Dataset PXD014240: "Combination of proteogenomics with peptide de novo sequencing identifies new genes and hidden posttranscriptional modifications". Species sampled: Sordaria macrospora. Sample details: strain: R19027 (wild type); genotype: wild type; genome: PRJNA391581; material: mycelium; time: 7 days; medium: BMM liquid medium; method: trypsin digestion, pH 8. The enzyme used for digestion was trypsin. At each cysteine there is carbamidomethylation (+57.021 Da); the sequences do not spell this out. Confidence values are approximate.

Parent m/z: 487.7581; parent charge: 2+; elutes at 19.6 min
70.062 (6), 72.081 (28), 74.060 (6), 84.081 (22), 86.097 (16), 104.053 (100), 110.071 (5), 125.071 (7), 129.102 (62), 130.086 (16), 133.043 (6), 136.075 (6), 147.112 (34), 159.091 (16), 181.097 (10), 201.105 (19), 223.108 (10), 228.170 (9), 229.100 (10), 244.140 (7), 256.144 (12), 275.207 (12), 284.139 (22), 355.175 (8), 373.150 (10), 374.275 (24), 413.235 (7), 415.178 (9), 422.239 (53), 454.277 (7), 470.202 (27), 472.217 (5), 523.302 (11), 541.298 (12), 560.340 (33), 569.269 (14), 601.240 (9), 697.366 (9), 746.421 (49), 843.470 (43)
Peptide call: MPWADVKK - 99%
Formula: C45H71N11O11S
Monoisotopic mass: 973.5055 Da
Precursor mass error: -4.0 ppm
Bonds covered: 6 of 7
Protein match: Histidine--tRNA ligase, mitochondrial (SMACR_05873, A0A8S8ZJA7)
Protein positions: 266-273
Species: Sordaria macrospora
Fragment annotation:
ion	m/z
imm. M	104.053
y1-H2O	129.102
y7 2+	422.239
y6	746.421
y7	843.470
y1	147.112
y5	560.340
imm. V	72.081
internal PWAD	470.202
y3	374.275
imm. K-NH3	84.081
internal PW	284.139
a2	201.105
y1-NH3	130.086
imm. W	159.091
internal PWADV	569.269
internal PW-CO	256.144
y2	275.207
b2	229.100
internal WAD	373.150
b5	601.240
internal PWADVK	697.366
b3	415.178
internal VK	228.170
internal PWA	355.175
y7-H2O 2+	413.235
internal WADV	472.217